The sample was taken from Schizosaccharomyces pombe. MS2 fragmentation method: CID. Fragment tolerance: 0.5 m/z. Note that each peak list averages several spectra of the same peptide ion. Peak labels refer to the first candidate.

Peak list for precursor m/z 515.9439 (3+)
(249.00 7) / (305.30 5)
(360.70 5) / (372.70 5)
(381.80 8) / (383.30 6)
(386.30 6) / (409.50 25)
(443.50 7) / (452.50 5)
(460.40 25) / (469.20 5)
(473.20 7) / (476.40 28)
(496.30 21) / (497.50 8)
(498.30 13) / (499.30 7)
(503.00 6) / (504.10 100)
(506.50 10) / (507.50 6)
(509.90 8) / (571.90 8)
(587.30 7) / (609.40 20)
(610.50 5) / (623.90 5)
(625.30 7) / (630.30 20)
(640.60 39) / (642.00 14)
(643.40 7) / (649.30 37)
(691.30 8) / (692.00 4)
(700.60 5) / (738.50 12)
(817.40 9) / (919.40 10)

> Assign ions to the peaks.
mz,ion
640.60,y_11++
460.40,b_8-H2O++
496.30,y_4
609.40,y_5
642.00,b_11-H2O++
738.50,y_6
506.50,y_9-H2O++
919.40,b_8-H2O
381.80,y_10+++
571.90,y_10++
443.50,y_7++
383.30,y_3
610.50,y_5 M+1
305.30,y_5++
469.20,b_8++

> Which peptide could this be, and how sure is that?
EHHLGSFEIIHVK [99%]